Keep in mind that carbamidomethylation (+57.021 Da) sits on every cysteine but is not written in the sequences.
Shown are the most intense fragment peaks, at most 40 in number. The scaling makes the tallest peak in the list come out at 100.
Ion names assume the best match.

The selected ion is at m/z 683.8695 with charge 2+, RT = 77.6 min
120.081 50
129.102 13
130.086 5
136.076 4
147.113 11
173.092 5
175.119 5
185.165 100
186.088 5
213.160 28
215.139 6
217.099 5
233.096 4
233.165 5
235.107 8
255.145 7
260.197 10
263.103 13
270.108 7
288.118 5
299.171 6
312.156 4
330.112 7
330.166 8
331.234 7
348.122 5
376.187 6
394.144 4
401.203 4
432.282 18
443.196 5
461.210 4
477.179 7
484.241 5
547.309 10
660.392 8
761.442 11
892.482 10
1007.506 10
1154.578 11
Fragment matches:
mz,ion
147.11,y1 +K
260.20,y2 +L
331.23,y3 +A
432.28,y4 +T
547.31,y5 +D
660.39,y6 +L
761.44,y7 +T
892.48,y8 +M
1007.51,y9 +D
1154.58,y10 +F
213.16,b2 +VI
129.10,y1-H2O
130.09,y1-NH3
185.17,a2
173.09,int(TA)
215.14,int(TL)
233.10,int(MT)
235.11,int(FD-CO)
263.10,int(FD)
270.11,int(DTA-H2O)
288.12,int(DTA)
312.16,int(TLD-H2O)
330.11,int(DMT-H2O)
330.17,int(TLD)
348.12,int(DMT)
376.19,int(IFD)
394.14,int(FDM)
401.20,int(LDTA)
461.21,int(DMTL)
120.08,imm. F
Possible identities:
- VIFDMTLDTALK: 99%
Theoretical neutral mass: 1365.7214 Da | Error: +2.2 ppm | Bond coverage: 10 of 11 | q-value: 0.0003 | Source protein: Chemotaxis protein CheX (cheX, F7IW81) | Measured neutral mass: 1365.724 Da

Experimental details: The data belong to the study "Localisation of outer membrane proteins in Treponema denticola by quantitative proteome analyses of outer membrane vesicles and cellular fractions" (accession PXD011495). Source organism: Treponema denticola ATCC 35405. The sample: strain: ATCC 35405. For digestion, trypsin was used. MS instrument: Q Exactive | fragmentation: HCD.